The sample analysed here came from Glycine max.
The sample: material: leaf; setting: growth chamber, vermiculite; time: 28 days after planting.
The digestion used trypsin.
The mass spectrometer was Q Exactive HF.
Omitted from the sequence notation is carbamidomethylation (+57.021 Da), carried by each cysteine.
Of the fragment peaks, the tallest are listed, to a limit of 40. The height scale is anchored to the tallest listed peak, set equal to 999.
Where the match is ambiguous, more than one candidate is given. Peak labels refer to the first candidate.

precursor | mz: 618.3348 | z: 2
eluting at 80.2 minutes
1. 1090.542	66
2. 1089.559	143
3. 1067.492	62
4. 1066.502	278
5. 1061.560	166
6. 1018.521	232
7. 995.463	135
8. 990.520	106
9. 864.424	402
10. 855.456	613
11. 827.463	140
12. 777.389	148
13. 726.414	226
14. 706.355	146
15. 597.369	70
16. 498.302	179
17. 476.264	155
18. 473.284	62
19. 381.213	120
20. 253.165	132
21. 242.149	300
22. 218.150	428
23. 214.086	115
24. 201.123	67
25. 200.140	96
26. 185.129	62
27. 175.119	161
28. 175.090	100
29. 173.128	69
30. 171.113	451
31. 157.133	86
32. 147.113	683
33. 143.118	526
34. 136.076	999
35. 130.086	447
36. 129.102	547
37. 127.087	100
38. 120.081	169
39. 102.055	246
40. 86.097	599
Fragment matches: 147.113 = y1+; 218.150 = y2+; 381.213 = y3+; 498.302 = b4+; 597.369 = b5+; 726.414 = b6+; 855.456 = b7+; 1018.521 = b8+; 1089.559 = b9+; 129.102 = y1-H2O+; 130.086 = y1-NH3+; 200.140 = y2-H2O+; 201.123 = y2-NH3+; 253.165 = b2-NH3+; 827.463 = a7+; 990.520 = a8+; 1061.560 = a9+; 86.097 = Imm-L/I; 102.055 = Imm-E; 136.076 = Imm-Y
Candidate sequences:
1. LRLDVEEYAK | 99%
Chemical formula: C55H90N14O18 | Monoisotopic mass: 1234.6558 Da | Bond coverage: 6 of 9 | Taxon: Glycine max
Probable co-eluting peptide: AVAMSATEGLMR, charge 2, m/z 618.80; its peaks: 171.113 = b2+; 175.119 = y1+; 242.149 = b3+; 476.264 = y4+; 706.355 = y6+; 777.389 = y7+; 864.424 = y8+; 995.463 = y9+; 1066.502 = y10+